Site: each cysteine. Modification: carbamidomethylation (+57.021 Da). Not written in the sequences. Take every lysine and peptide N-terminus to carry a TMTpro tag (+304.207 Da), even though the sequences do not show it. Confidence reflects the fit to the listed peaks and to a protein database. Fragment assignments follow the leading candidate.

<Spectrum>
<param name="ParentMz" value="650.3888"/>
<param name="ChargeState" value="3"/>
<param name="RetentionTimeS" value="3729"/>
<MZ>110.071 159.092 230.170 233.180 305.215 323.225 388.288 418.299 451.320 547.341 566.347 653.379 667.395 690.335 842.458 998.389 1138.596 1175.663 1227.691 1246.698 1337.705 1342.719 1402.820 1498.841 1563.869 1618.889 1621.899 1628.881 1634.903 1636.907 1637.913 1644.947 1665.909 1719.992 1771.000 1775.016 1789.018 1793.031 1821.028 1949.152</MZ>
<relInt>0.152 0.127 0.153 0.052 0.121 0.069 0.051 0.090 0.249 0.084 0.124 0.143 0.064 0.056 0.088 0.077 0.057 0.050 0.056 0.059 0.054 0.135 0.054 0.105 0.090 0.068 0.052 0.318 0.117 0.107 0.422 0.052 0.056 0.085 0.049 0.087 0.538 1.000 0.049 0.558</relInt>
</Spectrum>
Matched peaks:
cleaved tag 305.215
b1 418.299
y1 451.320
b2 547.341
y2 566.347
y4 842.458
y7 1402.820
b8 1498.841
parent 1949.152
Assignment: LEAGKFEDK - 90%
Monoisotopic mass: 1948.1451 Da; Intensity explained: 25%; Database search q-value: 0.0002; From protein: NAD(+) hydrolase SARM1 (Sarm1, D3ZUM2); Protein positions: 598-606

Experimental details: This one is from Rattus norvegicus. Sample conditions: material: hippocampus; time: young adult (8 weeks old at start); tmt mix: ethanol gavage and water gavage rats; fraction: 5. The peptides come from proteins digested with trypsin. Spectra were acquired on Q Exactive HF.